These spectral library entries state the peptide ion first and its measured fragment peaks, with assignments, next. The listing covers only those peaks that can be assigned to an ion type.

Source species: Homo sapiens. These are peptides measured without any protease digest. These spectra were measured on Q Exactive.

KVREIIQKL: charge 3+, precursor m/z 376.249
132.1020	25 y1
257.1606	7 b4++
260.1968	18 y2
384.2722	14 b3
388.2555	8 y3
496.2881	32 b4-NH3
501.3382	9 y4
512.3186	3 internal-REII
513.3143	5 b4
598.4069	21 a5
609.3723	63 b5-NH3
626.3990	12 b5
711.4923	26 a6
722.4556	60 b6-NH3
739.4816	35 b6
850.5134	63 b7-NH3
867.5403	36 b7
882.5480	9 y7-NH3
899.5635	13 y7
981.6124	55 y8-NH3
998.6329	100 y8
Confidence: high, 99%